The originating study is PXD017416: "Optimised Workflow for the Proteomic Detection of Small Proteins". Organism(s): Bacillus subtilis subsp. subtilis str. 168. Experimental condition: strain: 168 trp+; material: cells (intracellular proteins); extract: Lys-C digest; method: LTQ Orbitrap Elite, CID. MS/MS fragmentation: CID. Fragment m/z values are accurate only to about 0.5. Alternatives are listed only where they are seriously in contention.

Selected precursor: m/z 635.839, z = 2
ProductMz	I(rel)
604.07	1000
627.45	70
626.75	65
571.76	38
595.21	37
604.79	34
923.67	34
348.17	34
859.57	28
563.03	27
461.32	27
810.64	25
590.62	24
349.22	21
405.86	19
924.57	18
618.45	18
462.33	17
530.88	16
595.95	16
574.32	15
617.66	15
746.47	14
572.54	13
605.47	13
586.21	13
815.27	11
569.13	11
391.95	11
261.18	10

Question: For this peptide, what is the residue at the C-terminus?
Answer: Lysine, written K.

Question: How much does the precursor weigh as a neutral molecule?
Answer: That works out to 1269.663 Da: (m/z − 1.00728) × 2.

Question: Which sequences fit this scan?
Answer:
1) RM[+15.9949]GHAGAIISGGK (0.99)

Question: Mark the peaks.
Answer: {"y4": 348.17, "y5": 461.32, "b12++": 563.03, "b8": 810.64, "b9": 923.67, "b9 M+1": 924.57}

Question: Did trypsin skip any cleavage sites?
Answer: The number of missed sites is 1: after R1.